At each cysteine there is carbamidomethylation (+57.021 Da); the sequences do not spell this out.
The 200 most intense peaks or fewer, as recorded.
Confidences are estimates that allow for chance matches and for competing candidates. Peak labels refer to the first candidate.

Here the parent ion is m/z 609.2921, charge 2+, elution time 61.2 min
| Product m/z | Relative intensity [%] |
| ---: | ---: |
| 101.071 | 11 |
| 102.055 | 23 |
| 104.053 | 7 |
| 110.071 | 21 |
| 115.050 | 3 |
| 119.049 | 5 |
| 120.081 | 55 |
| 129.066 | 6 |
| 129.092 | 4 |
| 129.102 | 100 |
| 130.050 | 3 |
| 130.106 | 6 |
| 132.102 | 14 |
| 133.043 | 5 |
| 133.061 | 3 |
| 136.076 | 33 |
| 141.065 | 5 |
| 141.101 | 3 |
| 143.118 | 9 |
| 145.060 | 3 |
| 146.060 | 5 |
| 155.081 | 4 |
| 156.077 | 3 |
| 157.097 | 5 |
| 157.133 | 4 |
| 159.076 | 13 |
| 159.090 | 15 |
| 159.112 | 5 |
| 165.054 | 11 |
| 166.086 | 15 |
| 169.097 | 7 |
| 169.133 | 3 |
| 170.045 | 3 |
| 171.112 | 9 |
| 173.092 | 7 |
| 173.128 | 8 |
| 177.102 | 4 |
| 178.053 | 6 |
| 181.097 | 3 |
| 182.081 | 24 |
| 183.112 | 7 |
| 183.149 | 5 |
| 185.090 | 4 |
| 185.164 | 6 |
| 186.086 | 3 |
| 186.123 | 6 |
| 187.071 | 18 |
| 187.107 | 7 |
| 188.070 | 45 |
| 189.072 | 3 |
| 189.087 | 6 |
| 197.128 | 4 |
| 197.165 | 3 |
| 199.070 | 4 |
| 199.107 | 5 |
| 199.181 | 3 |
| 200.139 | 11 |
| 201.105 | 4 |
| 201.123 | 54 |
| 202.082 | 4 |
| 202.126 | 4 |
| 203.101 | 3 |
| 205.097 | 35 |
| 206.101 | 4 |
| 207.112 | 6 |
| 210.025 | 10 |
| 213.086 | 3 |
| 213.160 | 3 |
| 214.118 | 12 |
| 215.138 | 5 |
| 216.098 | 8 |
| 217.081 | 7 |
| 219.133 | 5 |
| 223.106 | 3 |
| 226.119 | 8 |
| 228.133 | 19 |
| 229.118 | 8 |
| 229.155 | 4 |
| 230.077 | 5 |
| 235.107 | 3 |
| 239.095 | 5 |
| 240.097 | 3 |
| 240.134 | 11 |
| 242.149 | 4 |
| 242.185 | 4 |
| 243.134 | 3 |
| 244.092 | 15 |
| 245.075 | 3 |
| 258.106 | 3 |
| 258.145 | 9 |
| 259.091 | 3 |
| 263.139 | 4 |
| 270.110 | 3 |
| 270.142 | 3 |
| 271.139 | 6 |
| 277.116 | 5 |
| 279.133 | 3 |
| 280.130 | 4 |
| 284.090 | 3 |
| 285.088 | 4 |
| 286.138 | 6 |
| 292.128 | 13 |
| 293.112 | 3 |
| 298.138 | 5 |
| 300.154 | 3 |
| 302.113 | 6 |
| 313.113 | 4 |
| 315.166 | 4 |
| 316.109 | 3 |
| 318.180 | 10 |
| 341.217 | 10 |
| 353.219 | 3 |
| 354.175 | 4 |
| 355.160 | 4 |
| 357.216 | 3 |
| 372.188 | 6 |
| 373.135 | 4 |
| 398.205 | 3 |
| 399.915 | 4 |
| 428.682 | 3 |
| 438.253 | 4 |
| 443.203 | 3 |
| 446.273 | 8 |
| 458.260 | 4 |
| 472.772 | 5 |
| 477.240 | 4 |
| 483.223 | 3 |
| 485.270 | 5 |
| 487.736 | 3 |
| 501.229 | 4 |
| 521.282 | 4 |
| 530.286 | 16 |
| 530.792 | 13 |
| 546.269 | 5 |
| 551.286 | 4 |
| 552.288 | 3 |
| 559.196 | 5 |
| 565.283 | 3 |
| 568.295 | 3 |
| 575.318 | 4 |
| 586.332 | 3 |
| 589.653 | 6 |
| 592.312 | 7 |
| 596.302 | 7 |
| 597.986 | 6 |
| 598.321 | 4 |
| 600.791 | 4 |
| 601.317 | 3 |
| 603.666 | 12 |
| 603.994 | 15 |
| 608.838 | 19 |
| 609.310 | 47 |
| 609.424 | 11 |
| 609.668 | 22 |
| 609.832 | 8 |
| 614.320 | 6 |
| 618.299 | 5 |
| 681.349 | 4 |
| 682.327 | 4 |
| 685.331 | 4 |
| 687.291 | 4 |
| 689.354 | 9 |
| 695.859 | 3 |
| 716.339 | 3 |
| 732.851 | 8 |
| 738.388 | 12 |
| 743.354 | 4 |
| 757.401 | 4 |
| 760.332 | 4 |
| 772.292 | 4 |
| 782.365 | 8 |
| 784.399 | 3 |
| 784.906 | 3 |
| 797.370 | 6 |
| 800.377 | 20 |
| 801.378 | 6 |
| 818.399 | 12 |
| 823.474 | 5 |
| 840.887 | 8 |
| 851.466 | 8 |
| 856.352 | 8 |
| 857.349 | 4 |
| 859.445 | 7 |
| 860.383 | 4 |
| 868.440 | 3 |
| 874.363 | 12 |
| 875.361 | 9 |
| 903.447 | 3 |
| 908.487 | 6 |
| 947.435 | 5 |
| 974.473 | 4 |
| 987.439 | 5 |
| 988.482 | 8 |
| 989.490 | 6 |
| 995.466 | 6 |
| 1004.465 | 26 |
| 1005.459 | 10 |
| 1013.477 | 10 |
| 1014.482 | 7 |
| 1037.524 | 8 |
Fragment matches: 205.097: y1, 318.180: y2, 446.273: y3, 575.318: y4, 689.354: y5, 818.399: y6, 947.435: y7, 1004.465: y8, 115.050: b2, 214.118: b3, 271.139: b4, 1013.477: b10, 800.377: y6-H2O, 987.439: y8-NH3, 995.466: b10-H2O, 186.123: a3, 102.055: imm E, 159.090: imm W, 206.101: y1 M+1, 801.378: y6-H2O M+1, 1005.459: y8 M+1, 1014.482: b10 M+1
Leading candidate: GGVGEENEKLW (90%)
Calculated monoisotopic mass: 1216.5724 Da; Cleavages seen: 9 of 10; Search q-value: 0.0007; From protein: Cytokine receptor-like factor 3 (CRLF3, Q8IUI8); Protein's organism: Homo sapiens; Measured neutral mass: 1216.570 Da

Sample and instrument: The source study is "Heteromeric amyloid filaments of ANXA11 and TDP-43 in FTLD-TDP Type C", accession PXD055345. Organism of origin: Homo sapiens. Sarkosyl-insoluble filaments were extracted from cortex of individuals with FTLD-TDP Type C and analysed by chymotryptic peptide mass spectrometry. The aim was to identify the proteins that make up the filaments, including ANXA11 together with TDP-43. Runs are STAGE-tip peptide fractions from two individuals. Experimental condition: material: prefrontal cortex, sarkosyl-insoluble filament extract; clinical group: FTLD-TDP type C; extract: sarkosyl-insoluble, chymotrypsin digest; fraction: 1. Protease used: chymotrypsin. Mass spectrometer: Q Exactive Plus. Fragmentation method: HCD.